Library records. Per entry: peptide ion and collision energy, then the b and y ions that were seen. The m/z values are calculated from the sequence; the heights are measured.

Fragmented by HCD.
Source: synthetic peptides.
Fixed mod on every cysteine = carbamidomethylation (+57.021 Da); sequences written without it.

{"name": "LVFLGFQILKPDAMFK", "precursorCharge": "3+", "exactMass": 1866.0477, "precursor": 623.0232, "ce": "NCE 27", "peaks": [[147.113,2,"y(1)"],[213.160,32,"b(2)"],[294.181,2,"y(2)"],[354.673,1,"y(6)^2+"],[360.228,11,"b(3)"],[418.720,1,"y(7)^2+"],[425.222,1,"y(3)"],[473.312,1,"b(4)"],[496.259,3,"y(4)"],[531.804,1,"y(9)^2+"],[595.834,3,"y(10)^2+"],[669.368,3,"y(11)^2+"],[697.879,40,"y(12)^2+"],[708.339,6,"y(6)"],[754.421,22,"y(13)^2+"],[805.461,1,"b(7)"],[827.955,100,"y(14)^2+"],[836.433,3,"y(7)"],[877.489,9,"y(15)^2+"],[949.518,3,"y(8)"],[1062.602,2,"y(9)"],[1190.660,1,"y(10)"],[1394.750,1,"y(12)"]]}

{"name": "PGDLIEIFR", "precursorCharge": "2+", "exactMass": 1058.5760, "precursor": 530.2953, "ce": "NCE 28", "peaks": [[155.081,34,"b(2)"],[175.119,33,"y(1)"],[270.108,82,"b(3)"],[322.187,23,"y(2)"],[383.193,69,"b(4)"],[435.271,28,"y(3)"],[496.277,18,"b(5)"],[564.314,94,"y(4)"],[625.319,15,"b(6)"],[677.398,82,"y(5)"],[738.403,31,"b(7)"],[790.482,30,"y(6)"],[905.509,46,"y(7)"],[962.531,100,"y(8)"]]}

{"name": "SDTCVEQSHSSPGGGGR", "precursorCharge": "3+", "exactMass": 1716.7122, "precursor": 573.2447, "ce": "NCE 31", "peaks": [[175.119,7,"y(1)"],[203.066,45,"b(2)"],[250.632,17,"y(6)^2+"],[304.114,14,"b(3)"],[403.205,11,"y(5)"],[406.194,14,"y(9)^2+"],[449.710,16,"y(10)^2+"],[500.258,75,"y(6)"],[513.739,11,"y(11)^2+"],[578.260,79,"y(12)^2+"],[587.290,23,"y(7)"],[627.795,100,"y(13)^2+"],[674.322,31,"y(8)"],[707.810,76,"y(14)^2+"],[758.334,68,"y(15)^2+"],[811.381,14,"y(9)"],[815.847,9,"y(16)^2+"],[898.413,15,"y(10)"]]}